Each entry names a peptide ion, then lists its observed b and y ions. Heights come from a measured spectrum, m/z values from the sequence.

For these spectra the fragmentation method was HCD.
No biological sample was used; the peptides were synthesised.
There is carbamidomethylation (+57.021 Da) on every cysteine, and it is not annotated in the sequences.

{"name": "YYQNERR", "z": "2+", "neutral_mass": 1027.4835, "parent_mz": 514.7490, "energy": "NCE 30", "masses": [175.119,327.134,331.220,351.686,433.217,698.278,702.364,854.379], "heights": [100,25,75,25,25,25,25,38], "annotation": ["y(1)","b(2)","y(2)","y(5)^2+","y(6)^2+","b(5)","y(5)","b(6)"]}

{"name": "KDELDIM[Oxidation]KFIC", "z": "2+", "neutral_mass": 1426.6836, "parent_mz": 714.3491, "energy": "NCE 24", "masses": [179.048,244.129,292.133,373.172,439.201,486.256,495.252,567.296,568.786,601.283,625.328,827.415,861.402,942.442,989.497,1055.526,1136.566,1184.569,1249.650,1299.596], "heights": [56,11,35,6,8,9,2,7,26,19,100,12,7,9,9,4,10,6,13,7], "annotation": ["y(1)","b(2)","y(2)","b(3)","y(3)","b(4)","b(8)^2+","y(4)","b(9)^2+","b(5)","b(10)^2+","y(6)","b(7)","y(7)","b(8)","y(8)","b(9)","y(9)","b(10)","y(10)"]}

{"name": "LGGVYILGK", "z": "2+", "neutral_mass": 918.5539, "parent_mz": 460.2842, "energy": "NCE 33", "masses": [147.113,171.113,204.134,228.134,317.218,327.203,430.302,490.266,593.366,603.350,692.434,749.456,806.477], "heights": [14,32,37,24,68,9,26,34,43,9,5,30,100], "annotation": ["y(1)","b(2)","y(2)","b(3)","y(3)","b(4)","y(4)","b(5)","y(5)","b(6)","y(6)","y(7)","y(8)"]}

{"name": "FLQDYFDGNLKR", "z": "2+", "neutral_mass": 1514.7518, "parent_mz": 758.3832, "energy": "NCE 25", "masses": [175.119,261.160,303.214,389.218,416.298,504.245,506.764,530.341,564.278,587.362,628.307,667.309,684.849,702.389,814.377,849.458,929.404,1012.521,1100.468,1127.548,1213.552,1255.607,1341.647,1368.691], "heights": [21,32,7,20,3,28,5,2,4,58,100,12,39,32,5,61,14,47,2,73,4,39,2,1], "annotation": ["y(1)","b(2)","y(2)","b(3)","y(3)","b(4)","y(8)^2+","y(4)","y(9)^2+","y(5)","y(10)^2+","b(5)","y(11)^2+","y(6)","b(6)","y(7)","b(7)","y(8)","b(9)","y(9)","b(10)","y(10)","b(11)","y(11)"]}

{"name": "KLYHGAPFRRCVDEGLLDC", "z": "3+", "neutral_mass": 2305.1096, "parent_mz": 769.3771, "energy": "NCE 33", "masses": [179.048,242.186,294.075,405.250,407.159,542.309,670.367,706.308,743.398,800.912,818.882,854.401,865.433,882.911,893.944,950.486,951.441,1007.028,1032.973,1064.542,1089.515], "heights": [100,6,64,13,8,8,2,1,1,34,4,6,6,33,14,22,36,9,38,29,17], "annotation": ["y(1)","b(2)","y(2)","b(3)","y(3)","b(4)","b(6)","y(6)","b(12)^2+","b(13)^2+","y(13)^2+","y(14)^2+","b(14)^2+","y(15)^2+","b(15)^2+","b(16)^2+","y(16)^2+","b(17)^2+","y(17)^2+","b(18)^2+","y(18)^2+"]}

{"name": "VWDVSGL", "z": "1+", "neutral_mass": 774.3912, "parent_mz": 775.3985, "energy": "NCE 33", "masses": [132.102,189.123,276.155,286.155,375.224,401.182,500.250,587.282,644.304], "heights": [2,4,12,34,3,100,4,2,1], "annotation": ["y(1)","y(2)","y(3)","b(2)","y(4)","b(3)","b(4)","b(5)","b(6)"]}

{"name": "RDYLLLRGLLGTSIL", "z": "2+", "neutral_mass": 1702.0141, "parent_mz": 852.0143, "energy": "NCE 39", "masses": [132.102,245.186,272.135,435.199,465.780,494.290,548.283,550.832,607.374,635.885,661.367,686.409,729.925,773.477,774.451,786.467,929.578,930.552,1042.662,1155.746,1268.830,1371.811,1431.893,1546.920], "heights": [12,24,100,13,20,14,20,5,8,5,47,7,32,11,37,18,14,7,17,18,18,6,49,19], "annotation": ["y(1)","y(2)","b(2)","b(3)","b(7)^2+","b(8)^2+","b(4)","b(9)^2+","b(10)^2+","b(11)^2+","b(5)","b(12)^2+","b(13)^2+","y(8)","b(6)","b(14)^2+","y(9)","b(7)","y(10)","y(11)","y(12)","b(12)","y(13)","y(14)"]}

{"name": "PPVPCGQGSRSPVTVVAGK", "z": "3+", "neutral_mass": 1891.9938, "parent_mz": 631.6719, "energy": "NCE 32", "masses": [147.113,195.113,204.134,275.171,294.181,374.240,518.753,660.330,710.854,736.345,751.891,760.388,800.417,809.922,845.441,849.951,873.951,898.478], "heights": [21,7,29,26,19,8,4,11,28,4,10,35,100,31,19,11,5,25], "annotation": ["y(1)","b(2)","y(2)","y(3)","b(3)","y(4)","b(10)^2+","b(13)^2+","b(14)^2+","b(7)","y(15)^2+","b(15)^2+","y(16)^2+","b(16)^2+","b(17)^2+","y(17)^2+","b(18)^2+","y(18)^2+"]}

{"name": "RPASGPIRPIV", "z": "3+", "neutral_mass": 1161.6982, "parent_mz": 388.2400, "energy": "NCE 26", "masses": [118.086,235.130,254.161,283.656,325.198,328.223,347.734,412.230,418.248,466.775,469.252,484.324,523.317,597.408,679.389,694.461,751.482], "heights": [37,3,8,3,11,3,43,16,40,16,96,32,100,49,3,31,10], "annotation": ["y(1)","b(5)^2+","b(2)","b(6)^2+","b(3)","y(3)","y(6)^2+","b(4)","b(8)^2+","b(9)^2+","b(5)","y(4)","b(10)^2+","y(5)","b(7)","y(6)","y(7)"]}

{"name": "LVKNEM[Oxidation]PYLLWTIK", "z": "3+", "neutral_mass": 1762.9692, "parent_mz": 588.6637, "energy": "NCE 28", "masses": [147.113,213.160,260.197,292.674,330.708,361.245,366.191,387.250,414.718,455.298,496.250,517.308,547.324,552.792,584.340,590.825,660.408,702.373,712.368,731.376,773.492,776.416,825.950,828.428,936.555,991.492,1033.608,1104.576,1180.643,1217.660,1423.729], "heights": [11,31,8,2,2,11,24,1,8,2,7,49,25,5,16,3,51,2,2,39,76,100,33,2,14,7,55,3,2,1,2], "annotation": ["y(1)","b(2)","y(2)","b(5)^2+","y(5)^2+","y(3)","b(6)^2+","y(6)^2+","b(7)^2+","b(4)","b(8)^2+","y(8)^2+","y(4)","b(9)^2+","b(5)","y(9)^2+","y(5)","b(11)^2+","y(11)^2+","b(6)","y(6)","y(12)^2+","y(13)^2+","b(7)","y(7)","b(8)","y(8)","b(9)","y(9)","b(10)","y(11)"]}

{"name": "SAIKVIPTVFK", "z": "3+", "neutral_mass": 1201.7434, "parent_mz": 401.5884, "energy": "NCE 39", "masses": [147.113,159.076,272.160,294.181,296.179,393.250,400.255,494.297,499.324,591.350,612.408,704.434,803.503], "heights": [49,26,16,100,9,21,12,22,64,30,9,3,2], "annotation": ["y(1)","b(2)","b(3)","y(2)","y(5)^2+","y(3)","b(4)","y(4)","b(5)","y(5)","b(6)","y(6)","y(7)"]}